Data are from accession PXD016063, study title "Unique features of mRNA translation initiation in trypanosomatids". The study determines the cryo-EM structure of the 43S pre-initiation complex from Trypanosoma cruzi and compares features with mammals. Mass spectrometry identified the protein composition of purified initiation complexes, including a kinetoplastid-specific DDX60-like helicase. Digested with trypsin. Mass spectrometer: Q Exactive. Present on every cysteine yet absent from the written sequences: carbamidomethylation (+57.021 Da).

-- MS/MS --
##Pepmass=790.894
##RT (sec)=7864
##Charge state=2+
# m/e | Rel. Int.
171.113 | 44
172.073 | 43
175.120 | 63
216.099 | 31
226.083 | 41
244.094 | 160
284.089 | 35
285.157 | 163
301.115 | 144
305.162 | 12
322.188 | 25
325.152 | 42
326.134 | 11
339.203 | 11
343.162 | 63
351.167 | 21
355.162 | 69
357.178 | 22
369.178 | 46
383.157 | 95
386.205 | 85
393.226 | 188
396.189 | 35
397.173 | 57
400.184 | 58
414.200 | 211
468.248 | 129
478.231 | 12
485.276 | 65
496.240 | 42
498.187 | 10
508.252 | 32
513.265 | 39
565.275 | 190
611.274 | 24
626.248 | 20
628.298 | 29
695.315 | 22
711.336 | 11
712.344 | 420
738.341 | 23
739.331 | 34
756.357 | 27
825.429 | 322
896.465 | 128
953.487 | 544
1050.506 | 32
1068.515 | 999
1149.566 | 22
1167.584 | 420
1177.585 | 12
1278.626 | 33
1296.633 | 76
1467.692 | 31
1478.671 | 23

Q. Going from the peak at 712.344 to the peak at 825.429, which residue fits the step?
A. Observed difference: 113.085. Matching residue: leucine or isoleucine (L/I). Residue mass: 113.084.

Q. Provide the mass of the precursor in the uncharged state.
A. Mass (neutral) 1579.773 Da, computed as (m/z − 1.00728) × 2.

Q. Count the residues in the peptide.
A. Residues: 15.

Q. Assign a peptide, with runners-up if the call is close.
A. LGNEVDGAIFGDAFR
Estimated confidence: high, 90%

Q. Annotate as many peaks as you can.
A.
m/z 175.120: y1
m/z 322.188: y2
m/z 393.226: y3
m/z 508.252: y4
m/z 565.275: y5
m/z 712.344: y6
m/z 825.429: y7
m/z 896.465: y8
m/z 953.487: y9
m/z 1068.515: y10
m/z 1167.584: y11
m/z 1296.633: y12
m/z 1467.692: y14
m/z 171.113: b2
m/z 285.157: b3
m/z 414.200: b4
m/z 513.265: b5
m/z 628.298: b6
m/z 756.357: b8
m/z 305.162: y2-NH3
m/z 695.315: y6-NH3
m/z 1050.506: y10-H2O
m/z 1149.566: y11-H2O
m/z 1278.626: y12-H2O
m/z 396.189: b4-H2O
m/z 397.173: b4-NH3
m/z 496.240: b5-NH3
m/z 611.274: b6-NH3
m/z 738.341: b8-H2O
m/z 739.331: b8-NH3
m/z 386.205: a4
m/z 485.276: a5
m/z 172.073: internal GN
m/z 216.099: internal NE-CO
m/z 226.083: internal NE-H2O
m/z 244.094: internal NE
m/z 301.115: internal GNE
m/z 325.152: internal NEV-H2O
m/z 343.162: internal NEV
m/z 357.178: internal DGAI
m/z 400.184: internal GNEV

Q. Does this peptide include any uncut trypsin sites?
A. No site was missed.

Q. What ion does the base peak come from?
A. What appears at m/z 1068.515 is y10, namely the last 10 residues (DGAIFGDAFR), charge 1+.